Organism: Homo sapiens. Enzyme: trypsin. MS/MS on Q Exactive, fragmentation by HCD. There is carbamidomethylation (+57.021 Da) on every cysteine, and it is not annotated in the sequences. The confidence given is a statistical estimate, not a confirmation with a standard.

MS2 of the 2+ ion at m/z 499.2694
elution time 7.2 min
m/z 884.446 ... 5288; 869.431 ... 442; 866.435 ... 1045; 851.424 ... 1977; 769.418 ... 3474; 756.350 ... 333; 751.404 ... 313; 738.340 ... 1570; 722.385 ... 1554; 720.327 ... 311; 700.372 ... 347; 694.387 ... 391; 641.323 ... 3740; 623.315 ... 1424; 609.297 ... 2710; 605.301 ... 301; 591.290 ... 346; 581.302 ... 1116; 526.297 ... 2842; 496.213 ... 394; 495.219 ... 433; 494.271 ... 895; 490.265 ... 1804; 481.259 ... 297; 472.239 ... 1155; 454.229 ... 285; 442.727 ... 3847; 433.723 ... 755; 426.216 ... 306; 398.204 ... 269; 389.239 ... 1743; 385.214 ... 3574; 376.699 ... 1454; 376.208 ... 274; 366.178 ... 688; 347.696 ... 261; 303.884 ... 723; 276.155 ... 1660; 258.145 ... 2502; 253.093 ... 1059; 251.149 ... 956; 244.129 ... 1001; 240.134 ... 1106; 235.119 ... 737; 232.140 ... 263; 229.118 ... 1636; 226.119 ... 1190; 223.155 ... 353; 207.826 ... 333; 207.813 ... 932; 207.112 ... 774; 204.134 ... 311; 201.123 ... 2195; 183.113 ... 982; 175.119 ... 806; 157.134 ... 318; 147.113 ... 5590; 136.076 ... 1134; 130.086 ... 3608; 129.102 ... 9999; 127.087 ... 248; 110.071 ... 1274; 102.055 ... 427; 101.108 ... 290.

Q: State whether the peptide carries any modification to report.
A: No modifications to list.

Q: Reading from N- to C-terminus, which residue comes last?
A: K = lysine.

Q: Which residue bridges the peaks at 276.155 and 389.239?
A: The residue matching the gap of 113.084 is leucine or isoleucine (L/I), residue mass 113.084.

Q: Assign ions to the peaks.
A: immonium K (101.108) | immonium E (102.055) | immonium H (110.071) | y1-H2O (129.102) | y1-NH3 (130.086) | y1 (147.113) | a2 (201.123) | internal-HL-CO (223.155) | b2 (229.118) | internal-DK (244.129) | internal-HL (251.149) | internal-DH (253.093) | y2-H2O (258.145) | y2 (276.155) | internal-DHL (366.178) | y6-H2O^2+ (376.208) | y6-NH3^2+ (376.699) | y6^2+ (385.214) | y3 (389.239) | b7^2+ (426.216) | y7-H2O^2+ (433.723) | y7^2+ (442.727) | b4-H2O (454.229) | b4 (472.239) | precursor-H2O^2+ (490.265) | internal-KDHL (494.271) | internal-DHLE (495.219) | internal-DKDH (496.213) | y4 (526.297) | a5 (581.302) | b5-H2O (591.290) | b5 (609.297) | y5-H2O (623.315) | y5 (641.323) | a6 (694.387) | b6 (722.385) | y6-H2O (751.404) | y6 (769.418) | b7 (851.424) | y7-H2O (866.435) | y7 (884.446)

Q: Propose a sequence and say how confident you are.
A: LDKDHLEK (confidence 0.99)

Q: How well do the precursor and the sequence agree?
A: The m/z should be 499.2693 in theory, so the error is +0.2 ppm.

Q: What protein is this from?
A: Tryptophan--tRNA ligase, mitochondrial (WARS2, Q9UGM6), residues 326 to 333.

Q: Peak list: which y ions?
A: y1, y2, y3, y4, y5, y6 and y7.